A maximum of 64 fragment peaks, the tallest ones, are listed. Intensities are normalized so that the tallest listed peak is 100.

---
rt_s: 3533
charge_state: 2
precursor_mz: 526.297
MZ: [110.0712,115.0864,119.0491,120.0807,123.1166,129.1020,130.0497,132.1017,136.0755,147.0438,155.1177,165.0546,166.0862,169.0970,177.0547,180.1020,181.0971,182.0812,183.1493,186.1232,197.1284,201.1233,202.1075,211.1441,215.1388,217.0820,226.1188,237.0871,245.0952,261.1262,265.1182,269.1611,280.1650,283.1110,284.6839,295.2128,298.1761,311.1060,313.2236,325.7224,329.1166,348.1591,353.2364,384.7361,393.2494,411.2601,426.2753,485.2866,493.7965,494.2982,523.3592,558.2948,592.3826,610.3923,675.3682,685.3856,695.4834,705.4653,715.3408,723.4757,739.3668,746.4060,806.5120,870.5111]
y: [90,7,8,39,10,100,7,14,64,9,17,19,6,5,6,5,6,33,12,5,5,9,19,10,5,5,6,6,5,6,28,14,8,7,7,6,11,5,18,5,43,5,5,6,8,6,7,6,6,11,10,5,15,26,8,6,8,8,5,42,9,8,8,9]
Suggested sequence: KLAPISIM(+15.99)Y
Estimated confidence: high
Other contenders: none found
Molecular formula: C49H82N10O13S
Share of listed intensity explained: 45%
Peaks accounted for: 136.0755 (immonium Y); 182.0812 (y1); 197.1284 (b4-NH3^2+); 265.1182 (y2-CH4SO); 280.1650 (int PIS-H2O); 295.2128 (b3-H2O); 298.1761 (int PIS); 311.1060 (y2-H2O); 313.2236 (b3); 329.1166 (y2); 348.1591 (int SIM(+15.99)); 353.2364 (b7-H2O^2+); 393.2494 (b4-NH3); 411.2601 (int PISI); 494.2982 (p-CH4SO^2+); 523.3592 (b5); 558.2948 (int PISIM(+15.99)); 592.3826 (b6-H2O); 610.3923 (b6); 675.3682 (y6-CH4SO); 695.4834 (a7); 705.4653 (b7-H2O); 723.4757 (b7); 739.3668 (y6); 746.4060 (y7-CH4SO); 806.5120 (b8-CH4SO); 870.5111 (b8)

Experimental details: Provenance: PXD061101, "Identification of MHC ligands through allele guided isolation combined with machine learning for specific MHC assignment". Organism: Homo sapiens. The sample: strain: LP-1; material: cell line MHC class I immunopeptides; extract: 35% acetonitrile C18 elution. Prep note: protease digestion skipped. Fragment spectra were generated by HCD and measured on Q Exactive.